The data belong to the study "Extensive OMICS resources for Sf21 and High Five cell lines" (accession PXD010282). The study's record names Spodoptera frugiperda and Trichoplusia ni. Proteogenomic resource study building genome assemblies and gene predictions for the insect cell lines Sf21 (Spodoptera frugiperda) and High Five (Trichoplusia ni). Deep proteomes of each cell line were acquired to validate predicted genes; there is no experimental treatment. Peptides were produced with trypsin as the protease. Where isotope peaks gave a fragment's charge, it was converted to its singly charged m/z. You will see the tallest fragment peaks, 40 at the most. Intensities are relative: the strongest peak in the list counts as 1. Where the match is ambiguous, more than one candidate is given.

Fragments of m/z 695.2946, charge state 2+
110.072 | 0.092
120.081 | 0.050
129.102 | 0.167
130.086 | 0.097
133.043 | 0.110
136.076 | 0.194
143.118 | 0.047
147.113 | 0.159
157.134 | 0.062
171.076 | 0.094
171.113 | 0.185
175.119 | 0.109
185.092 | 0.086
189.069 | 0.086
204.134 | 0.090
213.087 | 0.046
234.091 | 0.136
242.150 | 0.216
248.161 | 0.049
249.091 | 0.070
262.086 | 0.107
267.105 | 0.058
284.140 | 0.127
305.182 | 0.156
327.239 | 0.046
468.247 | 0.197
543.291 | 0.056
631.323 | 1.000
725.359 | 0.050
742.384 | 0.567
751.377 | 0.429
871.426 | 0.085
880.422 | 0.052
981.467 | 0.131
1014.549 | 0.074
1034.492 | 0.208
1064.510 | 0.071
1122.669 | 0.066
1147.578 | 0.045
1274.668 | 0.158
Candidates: {"C[+57.0215]TM[+15.9949]TEPWYGTK": "confident"}
Precursor mass error: +0.4 ppm
Intensity explained: 35%
Cleavages seen: 8 of 10
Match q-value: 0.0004
Order taken from the database: C1-T2, P6-W7
Marked peaks:
110.072 | 0.092 none
120.081 | 0.050 none
129.102 | 0.167 y1-18
130.086 | 0.097 y1-17
133.043 | 0.110 a1
136.076 | 0.194 imm. Y
143.118 | 0.047 none
147.113 | 0.159 y1
157.134 | 0.062 none
171.076 | 0.094 none
171.113 | 0.185 none
175.119 | 0.109 none
185.092 | 0.086 none
189.069 | 0.086 none
204.134 | 0.090 none
213.087 | 0.046 none
234.091 | 0.136 a2
242.150 | 0.216 none
248.161 | 0.049 y2
249.091 | 0.070 none
262.086 | 0.107 b2
267.105 | 0.058 none
284.140 | 0.127 none
305.182 | 0.156 y3
327.239 | 0.046 none
468.247 | 0.197 y4
543.291 | 0.056 none
631.323 | 1.000 none
725.359 | 0.050 none
742.384 | 0.567 none
751.377 | 0.429 y6
871.426 | 0.085 none
880.422 | 0.052 y7
981.467 | 0.131 y8
1014.549 | 0.074 none
1034.492 | 0.208 none
1064.510 | 0.071 y9-64
1122.669 | 0.066 none
1147.578 | 0.045 none
1274.668 | 0.158 none